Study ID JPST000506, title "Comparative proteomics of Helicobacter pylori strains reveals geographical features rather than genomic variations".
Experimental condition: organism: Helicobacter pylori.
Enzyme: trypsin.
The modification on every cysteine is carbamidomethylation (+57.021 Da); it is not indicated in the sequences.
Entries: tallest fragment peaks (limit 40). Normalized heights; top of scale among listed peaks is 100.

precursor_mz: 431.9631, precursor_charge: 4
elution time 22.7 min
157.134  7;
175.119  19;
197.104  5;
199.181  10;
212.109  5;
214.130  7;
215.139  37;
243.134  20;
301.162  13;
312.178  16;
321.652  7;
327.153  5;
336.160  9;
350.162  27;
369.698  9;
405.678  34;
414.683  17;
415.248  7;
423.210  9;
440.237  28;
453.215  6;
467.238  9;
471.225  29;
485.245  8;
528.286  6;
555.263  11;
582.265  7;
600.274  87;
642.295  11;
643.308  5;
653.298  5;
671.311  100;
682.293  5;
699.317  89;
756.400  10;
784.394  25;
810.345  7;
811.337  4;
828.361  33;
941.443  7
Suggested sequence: GQSPSDVILEGSDQHR
Probability: 0.90
Elemental formula: C70H113N23O28; Matched intensity: 55%; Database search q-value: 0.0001; Protein: Isoleucine--tRNA ligase (ileS, P56456); Protein positions: 560-575; Protein's organism: Helicobacter pylori; Order not shown by the fragments: G1-I8
Assigned peaks: 175.119 is y(1), 312.178 is y(2), 440.237 is y(3), 555.263 is y(4), 642.295 is y(5), 321.652 is y(5)(2+), 699.317 is y(6), 350.162 is y(6)(2+), 828.361 is y(7), 414.683 is y(7)(2+), 941.443 is y(8), 471.225 is y(8)(2+), 423.210 is y(3)-NH3, 212.109 is y(3)-NH3(2+), 682.293 is y(6)-NH3, 810.345 is y(7)-H2O, 811.337 is y(7)-NH3, 405.678 is y(7)-H2O(2+), 215.139 is internal-LE-CO, 243.134 is internal-LE